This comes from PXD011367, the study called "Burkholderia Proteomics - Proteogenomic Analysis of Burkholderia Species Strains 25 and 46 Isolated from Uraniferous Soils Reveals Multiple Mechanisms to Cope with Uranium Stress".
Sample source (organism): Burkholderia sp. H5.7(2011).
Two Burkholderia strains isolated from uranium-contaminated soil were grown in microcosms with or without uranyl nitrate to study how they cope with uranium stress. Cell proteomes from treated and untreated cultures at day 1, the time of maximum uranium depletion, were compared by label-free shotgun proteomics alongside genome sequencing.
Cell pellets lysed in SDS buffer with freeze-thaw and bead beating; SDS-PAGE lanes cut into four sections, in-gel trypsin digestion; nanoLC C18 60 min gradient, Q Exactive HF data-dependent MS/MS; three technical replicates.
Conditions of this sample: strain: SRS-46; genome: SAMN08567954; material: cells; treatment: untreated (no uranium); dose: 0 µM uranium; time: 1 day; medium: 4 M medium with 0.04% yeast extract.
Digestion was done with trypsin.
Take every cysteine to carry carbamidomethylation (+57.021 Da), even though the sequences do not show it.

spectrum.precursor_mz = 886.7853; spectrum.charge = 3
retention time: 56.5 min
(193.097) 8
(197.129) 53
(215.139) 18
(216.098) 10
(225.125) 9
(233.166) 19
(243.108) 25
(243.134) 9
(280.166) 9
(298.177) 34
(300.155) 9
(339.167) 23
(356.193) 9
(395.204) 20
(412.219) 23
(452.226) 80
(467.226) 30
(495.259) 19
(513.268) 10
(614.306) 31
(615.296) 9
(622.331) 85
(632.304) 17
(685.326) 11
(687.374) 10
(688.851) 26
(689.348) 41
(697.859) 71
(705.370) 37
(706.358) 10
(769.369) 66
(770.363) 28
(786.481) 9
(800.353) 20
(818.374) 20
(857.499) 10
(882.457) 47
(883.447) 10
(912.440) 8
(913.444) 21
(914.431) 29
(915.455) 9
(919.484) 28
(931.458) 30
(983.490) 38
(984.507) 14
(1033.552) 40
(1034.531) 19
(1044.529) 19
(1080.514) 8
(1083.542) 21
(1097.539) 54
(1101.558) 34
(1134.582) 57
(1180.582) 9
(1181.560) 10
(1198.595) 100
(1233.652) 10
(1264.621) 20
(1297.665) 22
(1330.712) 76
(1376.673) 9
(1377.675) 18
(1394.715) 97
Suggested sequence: ELNQFADLLGYPVTNTLM(ox)GLGGYR (0.99)
Monoisotopic mass: 2657.3159 Da | Share of listed intensity explained: 81% | Bonds covered: 16 of 23 | Precursor neutral mass: 2657.334 Da | Order not shown by the fragments: E1-L2, N3-F5, A6-D7, G19-L20, G22-R24
Identified fragments:
- 395.20: y3
- 452.23: y4
- 622.33: y6
- 769.37: y7
- 882.46: y8
- 983.49: y9
- 1097.54: y10
- 1198.60: y11
- 1297.67: y12
- 1394.72: y13
- 697.86: y13^2
- 243.13: b2
- 632.30: b5
- 818.37: b7
- 931.46: b8
- 1044.53: b9
- 1101.56: b10
- 1264.62: b11
- 705.37: y7-CH4SO
- 1080.51: y10-NH3
- 1180.58: y11-H2O
- 1181.56: y11-NH3
- 1233.65: y12-CH4SO
- 1330.71: y13-CH4SO
- 1377.68: y13-NH3
- 688.85: y13-H2O^2
- 689.35: y13-NH3^2
- 225.13: b2-H2O
- 339.17: b3-H2O
- 467.23: b4-H2O
- 685.33: b6-H2O
- 800.35: b7-H2O
- 913.44: b8-H2O
- 914.43: b8-NH3
- 1083.54: b10-H2O
- 215.14: a2
- 197.13: int(PV)
- 216.10: int(TN)
- 243.11: int(NQ)
- 280.17: int(PVT-H2O)
- 298.18: int(PVT)
- 300.16: int(ADL)
- 356.19: int(LNQ)
- 412.22: int(PVTN)
- 513.27: int(PVTNT)